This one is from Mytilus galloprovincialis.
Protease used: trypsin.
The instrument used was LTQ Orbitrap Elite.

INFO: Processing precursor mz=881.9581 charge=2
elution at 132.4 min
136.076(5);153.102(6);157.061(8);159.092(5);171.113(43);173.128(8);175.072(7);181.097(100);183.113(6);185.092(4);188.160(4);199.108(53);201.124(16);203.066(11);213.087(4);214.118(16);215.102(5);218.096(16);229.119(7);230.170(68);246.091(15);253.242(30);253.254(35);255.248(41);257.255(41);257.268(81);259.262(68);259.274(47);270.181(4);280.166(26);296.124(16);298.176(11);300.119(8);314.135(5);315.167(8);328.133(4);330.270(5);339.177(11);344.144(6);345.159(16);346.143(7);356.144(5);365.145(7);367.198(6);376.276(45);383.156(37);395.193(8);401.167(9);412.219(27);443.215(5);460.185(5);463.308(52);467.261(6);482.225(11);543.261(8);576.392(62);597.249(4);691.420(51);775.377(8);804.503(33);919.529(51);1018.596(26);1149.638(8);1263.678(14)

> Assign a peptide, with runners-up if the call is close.
SDPTVNMVDIDLSK[TMT6plex]
Confidence: 99%

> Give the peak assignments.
[(376.276, "y1"), (463.308, "y2"), (576.392, "y3"), (691.420, "y4"), (804.503, "y5"), (919.529, "y6"), (1018.596, "y7"), (1149.638, "y8"), (1263.678, "y9"), (203.066, "b2"), (300.119, "b3"), (401.167, "b4"), (383.156, "b4-H2O"), (482.225, "b5-H2O"), (597.249, "b6-NH3"), (175.072, "a2"), (280.166, "internal PTV-H2O"), (296.124, "internal DPT-H2O"), (298.176, "internal PTV"), (314.135, "internal DPT"), (315.167, "internal TVN"), (344.144, "internal DID"), (345.159, "internal VNM"), (346.143, "internal MVD"), (412.219, "internal PTVN"), (443.215, "internal VDID"), (460.185, "internal NMVD"), (543.261, "internal PTVNM"), (230.170, "whole tag")]

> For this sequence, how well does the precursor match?
m/z (calc) = 881.9584; error = -0.3 ppm.

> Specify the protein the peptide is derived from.
VWFD domain-containing protein (MGAL_10B092382A, A0A8B6HNF8), residues 2699 to 2712 (shared; other genes: 2).

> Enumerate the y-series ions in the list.
y1, y2, y3, y4, y5, y6, y7, y8 and y9.